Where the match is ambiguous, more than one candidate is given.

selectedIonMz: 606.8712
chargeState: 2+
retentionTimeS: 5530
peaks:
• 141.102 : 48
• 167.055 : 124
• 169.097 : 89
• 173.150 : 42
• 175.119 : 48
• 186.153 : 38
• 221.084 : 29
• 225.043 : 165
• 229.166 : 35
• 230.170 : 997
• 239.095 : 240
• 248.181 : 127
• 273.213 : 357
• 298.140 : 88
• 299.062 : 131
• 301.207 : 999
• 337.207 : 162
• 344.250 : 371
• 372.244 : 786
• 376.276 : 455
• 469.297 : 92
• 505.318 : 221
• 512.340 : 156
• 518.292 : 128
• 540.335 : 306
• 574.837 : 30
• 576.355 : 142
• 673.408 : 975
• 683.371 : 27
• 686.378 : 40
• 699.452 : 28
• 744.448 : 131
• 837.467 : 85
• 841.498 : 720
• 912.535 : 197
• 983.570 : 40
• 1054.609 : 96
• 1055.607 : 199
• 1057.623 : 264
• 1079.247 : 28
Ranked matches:
- (tmt)-AAPAPAEK(tmt): confident
Mods: a TMT 6/10/11-plex tag on the N-terminus and a TMT 6/10/11-plex tag on K8
Formula: C49[13C]8H95N11[15N]2O15
Precursor mass error: -0.1 ppm
Bond coverage: 7 of 7
Protein: Histone H1.4 (H1-4, P10412)
Protein positions: 10-17
Neutral mass: 1211.728 Da
Order not fixed by the main ion series: none
Peaks accounted for: 376.276: y1 +K(tmt) | 505.318: y2 +E | 576.355: y3 +A | 673.408: y4 +P | 337.207: y4++ | 744.448: y5 +A | 841.498: y6 +P | 912.535: y7 +A | 301.207: b1 +(tmt)-A | 372.244: b2 +A | 469.297: b3 +P | 540.335: b4 +A | 837.467: b7 +PAE | 273.213: a1 | 344.250: a2 | 512.340: a4 | 141.102: AP-CO internal | 169.097: AP internal | 298.140: PAE internal | 230.170: cleaved tag

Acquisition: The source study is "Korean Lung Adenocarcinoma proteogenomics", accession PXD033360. The biological material was derived from Homo sapiens. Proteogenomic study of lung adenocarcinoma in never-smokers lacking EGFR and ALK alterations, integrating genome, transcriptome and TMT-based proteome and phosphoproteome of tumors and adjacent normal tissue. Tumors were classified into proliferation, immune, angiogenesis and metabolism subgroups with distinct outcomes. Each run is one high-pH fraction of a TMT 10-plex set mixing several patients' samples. Conditions of this sample: material: lung tissue; clinical group: never-smoker lung adenocarcinoma without EGFR or ALK alteration; extract: tryptic peptides, high-pH reversed-phase fraction, global proteome; fraction: 13. Peptides were generated by digestion with trypsin. MS instrument: Q Exactive | fragmentation: HCD.